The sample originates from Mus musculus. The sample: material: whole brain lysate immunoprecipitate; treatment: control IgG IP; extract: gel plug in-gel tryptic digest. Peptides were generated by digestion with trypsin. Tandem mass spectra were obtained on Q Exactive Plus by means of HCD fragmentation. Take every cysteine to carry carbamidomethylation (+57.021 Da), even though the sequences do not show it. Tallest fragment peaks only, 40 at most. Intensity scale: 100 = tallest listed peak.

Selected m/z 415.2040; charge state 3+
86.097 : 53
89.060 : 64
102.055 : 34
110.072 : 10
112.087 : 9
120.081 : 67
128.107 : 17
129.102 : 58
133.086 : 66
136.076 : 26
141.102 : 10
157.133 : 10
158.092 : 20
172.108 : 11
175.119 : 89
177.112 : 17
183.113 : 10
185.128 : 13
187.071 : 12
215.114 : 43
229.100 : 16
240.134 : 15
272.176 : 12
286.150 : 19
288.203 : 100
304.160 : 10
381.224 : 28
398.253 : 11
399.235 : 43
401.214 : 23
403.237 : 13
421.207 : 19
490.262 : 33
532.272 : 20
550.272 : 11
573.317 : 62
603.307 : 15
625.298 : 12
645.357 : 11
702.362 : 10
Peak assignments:
ion	m/z
y1 +R	175.119
y2 +L	288.203
y4 +SD	490.262
b3 +KYE	421.207
b5 +FG	625.298
y1-NH3	158.092
imm(L/I)	86.097
imm(E)	102.055
imm(R-NH3)	112.087
imm(F)	120.081
imm(Y)	136.076
Peptide call: KYEFGESDLR
Confidence: very strong
Chemical formula: C55H82N14O19
Theoretical neutral mass: 1242.5881 Da
Intensity explained: 41%
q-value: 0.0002
Protein: Cytoplasmic dynein 1 heavy chain 1 (Dync1h1, Q9JHU4)
Protein positions: 4202-4211
Order not fixed by the main ion series: K1-E3, F4-G5, S7-D8